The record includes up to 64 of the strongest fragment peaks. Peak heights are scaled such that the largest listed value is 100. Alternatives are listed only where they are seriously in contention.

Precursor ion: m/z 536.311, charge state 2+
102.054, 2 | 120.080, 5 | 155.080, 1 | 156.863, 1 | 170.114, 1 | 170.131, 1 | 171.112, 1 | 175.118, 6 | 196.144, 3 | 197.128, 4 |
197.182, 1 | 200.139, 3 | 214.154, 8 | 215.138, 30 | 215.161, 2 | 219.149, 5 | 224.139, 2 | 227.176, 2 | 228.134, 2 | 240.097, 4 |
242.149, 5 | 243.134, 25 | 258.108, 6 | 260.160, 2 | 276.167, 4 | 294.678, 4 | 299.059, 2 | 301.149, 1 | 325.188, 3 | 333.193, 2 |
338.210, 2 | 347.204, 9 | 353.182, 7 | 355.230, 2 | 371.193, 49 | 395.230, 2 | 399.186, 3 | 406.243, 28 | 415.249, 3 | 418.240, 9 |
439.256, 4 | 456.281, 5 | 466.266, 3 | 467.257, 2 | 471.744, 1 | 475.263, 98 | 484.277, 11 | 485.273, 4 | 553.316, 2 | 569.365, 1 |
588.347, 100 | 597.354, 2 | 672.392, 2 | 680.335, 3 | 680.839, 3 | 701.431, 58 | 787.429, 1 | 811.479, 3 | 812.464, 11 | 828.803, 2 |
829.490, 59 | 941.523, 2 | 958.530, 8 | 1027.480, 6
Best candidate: LEQILGAATR
Match confidence: 99%
Runners-up: nothing close
Modifications: none | Calculated mass: 1070.6084 Da | Intensity explained: 87% | Bond coverage: 9 of 9 | Protein: HTH-type transcriptional regulator BetI (betI2, A0A0D8FQ59) | Species: Ferrimicrobium acidiphilum | Residues the ladder does not order: none
Peak assignments: immonium E at 102.05, internal-LG at 171.11, y(1) at 175.12, internal-QI-CO at 214.15, a(2) at 215.14, internal-IL at 227.18, internal-EQ-H2O at 240.10, internal-QI at 242.15, b(2) at 243.13, internal-EQ at 258.11, y(2) at 276.17, y(6)^2 at 294.68, internal-GAAT at 301.15, y(3) at 347.20, b(3)-H2O at 353.18, b(3) at 371.19, y(8)-H2O^2 at 406.24, y(8)^2 at 415.25, y(4) at 418.24, a(4) at 456.28, b(4)-H2O at 466.27, y(5) at 475.26, b(4) at 484.28, y(6) at 588.35, y(7) at 701.43, y(8)-H2O at 811.48, y(8)-NH3 at 812.46, y(8) at 829.49, y(9) at 958.53

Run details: Sample source (organism): Ferrimicrobium acidiphilum DSM 19497. The study asks which respiratory proteins let the acidophilic actinobacterium Ferrimicrobium acidiphilum oxidise extracellular ferrous iron, combining in situ absorbance kinetics on intact cells with genomic and proteomic analysis. For the proteome, a single cell pellet was digested and fractionated offline into 12 fractions, each analysed by LC-MS/MS. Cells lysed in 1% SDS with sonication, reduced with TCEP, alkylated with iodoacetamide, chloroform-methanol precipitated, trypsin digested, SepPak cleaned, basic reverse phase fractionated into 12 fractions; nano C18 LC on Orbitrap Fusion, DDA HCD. Sample details: strain: DSM 19497; material: cells. Peptides were produced with trypsin as the protease. Peptides were fragmented with HCD and the spectra were recorded on Orbitrap Fusion.